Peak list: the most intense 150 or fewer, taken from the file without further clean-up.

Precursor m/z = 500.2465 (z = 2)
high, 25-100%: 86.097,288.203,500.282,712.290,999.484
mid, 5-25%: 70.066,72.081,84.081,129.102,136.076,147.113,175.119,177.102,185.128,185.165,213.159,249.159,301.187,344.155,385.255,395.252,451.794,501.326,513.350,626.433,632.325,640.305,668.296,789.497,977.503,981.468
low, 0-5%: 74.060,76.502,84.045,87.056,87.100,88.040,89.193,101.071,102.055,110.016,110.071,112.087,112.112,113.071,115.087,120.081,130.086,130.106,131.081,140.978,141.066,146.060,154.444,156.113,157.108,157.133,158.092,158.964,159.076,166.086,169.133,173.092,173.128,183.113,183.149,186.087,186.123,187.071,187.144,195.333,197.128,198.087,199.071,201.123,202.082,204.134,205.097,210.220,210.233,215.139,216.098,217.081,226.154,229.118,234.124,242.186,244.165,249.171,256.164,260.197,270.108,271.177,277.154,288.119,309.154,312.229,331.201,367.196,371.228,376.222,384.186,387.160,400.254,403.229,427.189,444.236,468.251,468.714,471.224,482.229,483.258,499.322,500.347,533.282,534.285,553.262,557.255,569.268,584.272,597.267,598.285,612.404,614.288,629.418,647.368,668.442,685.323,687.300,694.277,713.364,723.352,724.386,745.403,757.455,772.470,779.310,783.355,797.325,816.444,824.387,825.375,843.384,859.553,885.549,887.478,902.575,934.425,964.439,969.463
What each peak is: 175.119 y1+ +R, 288.203 y2+ +I, 685.323 y5+ +PYD(+21.98), 159.076 b2+ +AS, 216.098 b3+ +G, 712.290 b7+, 825.375 b8+ +I, 157.108 y1-H2O+, 158.092 y1-NH3+, 271.177 y2-NH3+, 668.296 y5-NH3+, 384.186 y6-NH3++, 824.387 y7-NH3+, 141.066 b2-H2O+, 198.087 b3-H2O+, 694.277 b7-H2O+, 131.081 a2+, 999.484 precursor+, 169.133 internal VP-CO, 197.128 internal VP, 70.066 immonium P, 72.081 immonium V, 86.097 immonium L/I, 112.087 immonium R-NH3, 136.076 immonium Y, 87.100 immonium L/I 13C
Suggested sequence: ASGVPYDIR plus a sodium ion in place of a proton (+21.982 Da), site not determined [good, 90%]
Protein's organism: Nitrososphaera viennensis

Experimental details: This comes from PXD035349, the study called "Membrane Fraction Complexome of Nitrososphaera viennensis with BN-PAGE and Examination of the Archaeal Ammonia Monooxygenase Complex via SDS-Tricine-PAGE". Organism of origin: Nitrososphaera viennensis EN76. Conditions of this sample: strain: EN76; material: membrane fraction; medium: freshwater medium with ammonium chloride and pyruvate; setting: continuous bioreactor culture; extract: n-dodecyl-beta-D-maltoside solubilised membrane proteins, gel bands. The protease here was trypsin. Instrument used: Q Exactive HF. Multiply charged fragments may be listed at their singly charged m/z, since the data were charge-deconvoluted.